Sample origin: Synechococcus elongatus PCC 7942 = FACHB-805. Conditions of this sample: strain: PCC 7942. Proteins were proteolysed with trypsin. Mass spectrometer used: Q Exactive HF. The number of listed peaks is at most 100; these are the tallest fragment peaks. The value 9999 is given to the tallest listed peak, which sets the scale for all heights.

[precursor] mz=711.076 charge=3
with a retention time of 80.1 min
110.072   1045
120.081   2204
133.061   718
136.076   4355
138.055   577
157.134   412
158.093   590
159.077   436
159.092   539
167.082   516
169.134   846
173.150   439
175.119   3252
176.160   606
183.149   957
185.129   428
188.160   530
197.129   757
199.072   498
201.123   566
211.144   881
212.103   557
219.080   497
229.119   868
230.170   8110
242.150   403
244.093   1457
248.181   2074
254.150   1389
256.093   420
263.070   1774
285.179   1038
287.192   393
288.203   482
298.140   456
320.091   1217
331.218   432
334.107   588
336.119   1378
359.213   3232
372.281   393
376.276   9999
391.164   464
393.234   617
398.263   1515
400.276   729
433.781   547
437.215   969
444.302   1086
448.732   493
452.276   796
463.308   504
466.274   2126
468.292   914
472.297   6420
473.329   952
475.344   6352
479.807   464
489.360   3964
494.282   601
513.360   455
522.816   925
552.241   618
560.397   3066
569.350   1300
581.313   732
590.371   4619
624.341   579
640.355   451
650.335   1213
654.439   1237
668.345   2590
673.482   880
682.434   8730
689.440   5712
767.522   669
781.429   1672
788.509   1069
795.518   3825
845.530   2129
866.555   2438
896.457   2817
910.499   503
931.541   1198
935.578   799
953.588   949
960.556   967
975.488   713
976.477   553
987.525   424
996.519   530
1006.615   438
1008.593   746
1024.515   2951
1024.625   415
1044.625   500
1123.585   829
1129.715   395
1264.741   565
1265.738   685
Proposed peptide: (+229.16)-EIPILASAM(+15.99)DGVVDVK(+229.16) - very high
Modified residues: a TMT 6/10/11-plex tag on the N-terminus, oxidation on M9 and a TMT 6/10/11-plex tag on K16
Calculated monoisotopic mass: 2130.2012 Da
Cleavages seen: 15 of 15
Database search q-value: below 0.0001
Neutral mass: 2130.206 Da
Order not fixed by the main ion series: none
Peaks accounted for:
ion	m/z
int LA-CO	157.13
int AS	159.08
int IP-CO	183.15
int LA	185.13
int IP	211.14
int AM(+15.99)	219.08
tag ion	230.17
int M(+15.99)D	263.07
int M(+15.99)DG	320.09
a1+	331.22
int AM(+15.99)D	334.11
b1+	359.21
y1+	376.28
a2+	444.30
b2+	472.30
y2+	475.34
b3+	569.35
y3+	590.37
a4+	654.44
b4+	682.43
y4+	689.44
a5+	767.52
y5+	788.51
b5+	795.52
y6+	845.53
b6+	866.56
b7-H2O+	935.58
b7+	953.59
y7+	960.56
b8-H2O+	1006.62
b8+	1024.63
Probably co-isolated: (+229.16)-YTSSLDQVYGDLALK(+229.16)/3 at m/z 711.06, with y2+ 489.36, b2+ 494.28, y3+ 560.40, b3+ 581.31, b4+ 668.35, y4+ 673.48, b5+ 781.43, b6+ 896.46, y7+ 1008.59, b7+ 1024.52, b8+ 1123.59